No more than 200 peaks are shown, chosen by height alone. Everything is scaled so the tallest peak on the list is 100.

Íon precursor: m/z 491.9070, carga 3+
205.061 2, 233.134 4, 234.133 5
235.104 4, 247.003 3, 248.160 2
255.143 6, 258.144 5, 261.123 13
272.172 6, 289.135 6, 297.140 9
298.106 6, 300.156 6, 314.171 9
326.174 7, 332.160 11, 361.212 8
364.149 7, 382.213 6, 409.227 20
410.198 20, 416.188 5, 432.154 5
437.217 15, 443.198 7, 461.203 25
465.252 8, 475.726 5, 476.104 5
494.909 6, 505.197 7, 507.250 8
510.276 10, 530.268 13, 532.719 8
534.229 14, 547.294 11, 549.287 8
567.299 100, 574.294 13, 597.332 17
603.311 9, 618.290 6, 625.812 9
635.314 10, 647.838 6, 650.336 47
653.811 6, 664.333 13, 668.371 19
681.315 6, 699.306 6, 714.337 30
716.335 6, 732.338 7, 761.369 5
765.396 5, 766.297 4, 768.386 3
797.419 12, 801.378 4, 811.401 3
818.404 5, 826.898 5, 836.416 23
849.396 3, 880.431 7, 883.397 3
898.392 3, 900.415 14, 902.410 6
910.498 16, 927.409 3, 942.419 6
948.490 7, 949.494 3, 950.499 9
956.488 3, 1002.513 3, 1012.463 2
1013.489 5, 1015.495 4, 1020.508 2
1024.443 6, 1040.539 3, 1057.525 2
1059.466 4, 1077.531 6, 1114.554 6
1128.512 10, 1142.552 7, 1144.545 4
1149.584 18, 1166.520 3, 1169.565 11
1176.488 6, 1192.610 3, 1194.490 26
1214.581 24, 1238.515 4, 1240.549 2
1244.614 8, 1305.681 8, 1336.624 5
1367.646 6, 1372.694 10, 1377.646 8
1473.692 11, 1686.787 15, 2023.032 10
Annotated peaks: [(272.172, "y2 +PR"), (409.227, "y3 +H"), (510.276, "y4 +T"), (567.299, "y5 +G"), (714.337, "y6 +M(+15.99)"), (900.415, "y7 +W"), (1013.489, "y8 +L"), (507.250, "y8^2"), (1142.552, "y9 +E"), (261.123, "b2 +PY"), (332.160, "b3 +A"), (461.203, "b4 +E"), (574.294, "b5 +L"), (255.143, "y2-17"), (549.287, "y5-18"), (650.336, "y6-64"), (836.416, "y7-64"), (883.397, "y7-17"), (949.494, "y8-64"), (1149.584, "y10-64"), (443.198, "b4-18"), (1473.692, "parent"), (314.171, "AEL internal"), (364.149, "YAE internal")]
Interpretation: PYAELWM(+15.99)GTHPR
ID confidence: fairly high, 90%
Modifications: oxidation on M7; Precursor mass error: +8.2 ppm; Matched intensity: 39%; Cleavages seen: 9 of 11; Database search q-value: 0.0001; Species: Mus musculus; Order not fixed by the main ion series: P1-Y2, P11-R12

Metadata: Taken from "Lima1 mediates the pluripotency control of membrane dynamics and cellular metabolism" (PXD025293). In terms of species, the sample is from Mus musculus. Proximity-biotinylated lysates (1 mg) digested with LysC/trypsin; biotinylated peptides enriched with anti-biotin antibody beads; C18 Stage tips; nanoElute C18 90 min gradient; timsTOF Pro positive mode PASEF. Recorded for this sample: treatment: proximity-dependent biotinylation of Lima1 interactors; extract: anti-biotin antibody enrichment of biotinylated peptides. Proteolytic enzyme: trypsin. Mass spectrometer: timsTOF Pro. Charge deconvolution was applied to those fragments whose charge was readable.